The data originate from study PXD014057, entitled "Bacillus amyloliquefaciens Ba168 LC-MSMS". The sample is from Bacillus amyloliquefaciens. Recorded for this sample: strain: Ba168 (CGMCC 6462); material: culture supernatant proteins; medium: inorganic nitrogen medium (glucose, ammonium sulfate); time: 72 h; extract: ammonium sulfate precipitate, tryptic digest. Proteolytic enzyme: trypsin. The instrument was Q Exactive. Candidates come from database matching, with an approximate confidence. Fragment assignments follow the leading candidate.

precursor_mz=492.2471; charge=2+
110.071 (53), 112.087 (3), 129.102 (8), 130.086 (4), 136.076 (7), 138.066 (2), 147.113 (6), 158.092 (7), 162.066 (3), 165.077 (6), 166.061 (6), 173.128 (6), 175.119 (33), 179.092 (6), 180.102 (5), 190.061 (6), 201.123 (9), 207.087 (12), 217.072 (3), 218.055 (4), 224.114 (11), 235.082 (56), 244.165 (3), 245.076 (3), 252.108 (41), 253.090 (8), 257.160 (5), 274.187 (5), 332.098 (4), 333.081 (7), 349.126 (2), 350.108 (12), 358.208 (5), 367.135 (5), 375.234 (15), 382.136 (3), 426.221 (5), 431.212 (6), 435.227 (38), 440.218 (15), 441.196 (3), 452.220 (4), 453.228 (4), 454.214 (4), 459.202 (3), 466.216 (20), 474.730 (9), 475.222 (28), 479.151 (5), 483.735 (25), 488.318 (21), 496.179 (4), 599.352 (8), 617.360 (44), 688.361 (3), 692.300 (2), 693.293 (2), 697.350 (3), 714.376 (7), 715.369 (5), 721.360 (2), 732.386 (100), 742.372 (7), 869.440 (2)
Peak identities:
| m/z | ion |
|---|---|
| 175.119 | y1 +R |
| 274.187 | y2 +V |
| 375.234 | y3 +T |
| 488.318 | y4 +I |
| 617.360 | y5 +E |
| 732.386 | y6 +D |
| 869.440 | y7 +H |
| 435.227 | y7²⁺ |
| 252.108 | b2 +NH |
| 367.135 | b3 +D |
| 496.179 | b4 +E |
| 158.092 | y1-NH3 |
| 257.160 | y2-NH3 |
| 358.208 | y3-NH3 |
| 599.352 | y5-H2O |
| 714.376 | y6-H2O |
| 426.221 | y7-H2O²⁺ |
| 235.082 | b2-NH3 |
| 349.126 | b3-H2O |
| 350.108 | b3-NH3 |
| 479.151 | b4-NH3 |
| 692.300 | b6-H2O |
| 224.114 | a2 |
| 483.735 | parent-NH3²⁺ |
| 173.128 | internal TV-CO |
| 201.123 | internal TV |
| 245.076 | internal DE |
| 382.136 | internal HDE |
| 110.071 | imm. H |
| 112.087 | imm. R-NH3 |
Sequence: NHDEITVR
Estimated probability: 99%
Chemical formula: C40H66N14O15 | Calculated monoisotopic mass: 982.4832 Da | Precursor error: -3.6 ppm | Matched intensity: 71% | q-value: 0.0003 | Protein: NAD(P)H-dependent oxidoreductase (ywrO, M9TKJ5) | Order not fixed by the main ion series: none